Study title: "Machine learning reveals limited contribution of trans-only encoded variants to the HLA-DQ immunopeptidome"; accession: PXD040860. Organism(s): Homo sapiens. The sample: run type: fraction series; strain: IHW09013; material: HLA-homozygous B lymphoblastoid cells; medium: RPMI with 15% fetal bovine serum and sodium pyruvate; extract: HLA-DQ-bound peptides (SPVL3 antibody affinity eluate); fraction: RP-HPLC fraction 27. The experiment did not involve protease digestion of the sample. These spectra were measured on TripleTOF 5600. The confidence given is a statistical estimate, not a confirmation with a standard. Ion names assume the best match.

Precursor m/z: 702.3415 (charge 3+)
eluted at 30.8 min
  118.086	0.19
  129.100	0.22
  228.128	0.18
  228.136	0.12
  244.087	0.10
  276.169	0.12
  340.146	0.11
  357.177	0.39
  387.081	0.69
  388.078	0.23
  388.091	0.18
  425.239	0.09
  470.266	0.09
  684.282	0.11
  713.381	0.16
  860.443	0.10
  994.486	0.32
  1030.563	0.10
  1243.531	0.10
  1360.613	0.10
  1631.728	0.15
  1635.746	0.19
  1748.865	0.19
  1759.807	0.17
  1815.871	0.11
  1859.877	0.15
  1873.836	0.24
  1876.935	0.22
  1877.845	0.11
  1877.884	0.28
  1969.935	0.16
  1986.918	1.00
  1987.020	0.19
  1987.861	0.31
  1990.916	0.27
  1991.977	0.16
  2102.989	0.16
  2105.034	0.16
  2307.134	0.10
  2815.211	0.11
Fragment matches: 118.086 y1 +V | 684.282 y6 | 1360.613 y12 | 1635.746 y14 +FK | 1748.865 y15 +I | 1877.884 y16 +E | 1991.977 y17 +N | 228.136 b2 +IN | 357.177 b3 +E | 470.266 b4 +I | 860.443 b7 +FKD | 1030.563 b9 +LG | 1815.871 b15 | 1987.861 b17 +GD | 994.486 b17 2+ | 1859.877 y16-H2O | 340.146 b3-NH3 | 1969.935 b17-H2O | 2105.034 precursor
Match: INEIFKDLGMM[Oxidation]IHEQGDV [tentative]; INEIFKDLGM[Oxidation]MIHEQGDV [tentative]
Neutral mass: 2104.003 Da